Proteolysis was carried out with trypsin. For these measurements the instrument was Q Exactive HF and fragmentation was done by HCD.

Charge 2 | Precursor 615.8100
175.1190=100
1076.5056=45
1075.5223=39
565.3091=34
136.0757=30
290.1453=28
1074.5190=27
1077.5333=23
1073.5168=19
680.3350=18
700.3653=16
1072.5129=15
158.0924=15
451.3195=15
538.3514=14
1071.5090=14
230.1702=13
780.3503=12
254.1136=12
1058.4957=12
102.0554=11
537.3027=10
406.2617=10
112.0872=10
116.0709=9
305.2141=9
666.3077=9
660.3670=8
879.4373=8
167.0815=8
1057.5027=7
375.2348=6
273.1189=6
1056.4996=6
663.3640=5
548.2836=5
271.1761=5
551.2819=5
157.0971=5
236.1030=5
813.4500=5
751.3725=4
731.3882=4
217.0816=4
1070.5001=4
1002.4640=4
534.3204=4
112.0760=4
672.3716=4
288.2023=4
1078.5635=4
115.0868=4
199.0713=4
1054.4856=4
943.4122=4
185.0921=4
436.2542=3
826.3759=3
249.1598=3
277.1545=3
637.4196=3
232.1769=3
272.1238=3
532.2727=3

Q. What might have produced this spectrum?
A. [+304.2071]-MDDNYLR (99%)

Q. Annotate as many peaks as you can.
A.
y_1	175.1190
y_2	288.2023
y_4	565.3091
y_5	680.3350
b_1	436.2542
b_2	551.2819
b_3	666.3077
b_4	780.3503
b_5	943.4122
b_6	1056.4996
y_1-NH3	158.0924
y_2-NH3	271.1761
y_4-NH3	548.2836
imm(R-NH3)	112.0872
imm(Y)	136.0757
whole tag	305.2141
b_6 13C	1057.5027
Further peaks fit a co-eluting peptide: [+304.2071]-TMYLEDR, 2+, precursor 616.32. Ions: y_2 290.1453, y_4 532.2727, b_2 537.3027, b_3 700.3653, b_4 813.4500, y_6 826.3759